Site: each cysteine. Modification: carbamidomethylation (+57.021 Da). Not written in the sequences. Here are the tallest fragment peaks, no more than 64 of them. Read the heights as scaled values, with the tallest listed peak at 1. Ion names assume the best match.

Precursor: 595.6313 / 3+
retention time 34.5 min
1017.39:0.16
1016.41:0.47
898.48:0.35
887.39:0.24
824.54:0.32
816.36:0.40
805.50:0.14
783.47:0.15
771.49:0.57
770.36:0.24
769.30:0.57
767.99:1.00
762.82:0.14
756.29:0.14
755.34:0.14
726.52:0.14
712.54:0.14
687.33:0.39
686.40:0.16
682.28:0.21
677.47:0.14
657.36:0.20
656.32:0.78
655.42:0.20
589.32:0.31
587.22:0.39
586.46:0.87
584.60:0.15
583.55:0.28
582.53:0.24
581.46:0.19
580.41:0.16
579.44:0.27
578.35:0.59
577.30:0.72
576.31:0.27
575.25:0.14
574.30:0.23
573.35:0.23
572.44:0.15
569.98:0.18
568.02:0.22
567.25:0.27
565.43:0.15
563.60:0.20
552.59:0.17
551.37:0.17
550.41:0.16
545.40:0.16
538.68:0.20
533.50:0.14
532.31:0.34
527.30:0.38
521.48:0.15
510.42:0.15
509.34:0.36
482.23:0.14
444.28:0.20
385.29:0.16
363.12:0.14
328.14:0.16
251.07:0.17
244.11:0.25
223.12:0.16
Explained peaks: 223.12 [a2], 244.11 [y2], 251.07 [b2], 385.29 [y6²⁺], 444.28 [b7²⁺], 509.34 [y4], 510.42 [y4+i], 527.30 [b4], 565.43 [b9²⁺], 656.32 [y5], 657.36 [y5+i], 686.40 [y11²⁺], 687.33 [b5], 767.99 [y12²⁺], 769.30 [y6], 770.36 [y6+i], 771.49 [b12²⁺], 816.36 [b6], 824.54 [y13²⁺], 887.39 [b7], 898.48 [y7], 1016.41 [b8], 1017.39 [b8+i]
Peptide candidates: {"HIYICEAELFQHPK": "firm, 99%"}
Formula: C82H121N21O22S
Mass error: +0.3 ppm
Bonds covered: 11 of 13
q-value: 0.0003
Measured neutral mass: 1783.872 Da
Residues the ladder does not order: Q11-H12, P13-K14

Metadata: Experimental condition: run type: standard; material: synthetic tryptic peptide pool. Mass spectrometer Orbitrap Fusion ETD, fragmentation CID. The fragment scans are low resolution (about ±0.5 m/z). Source: synthetic peptides.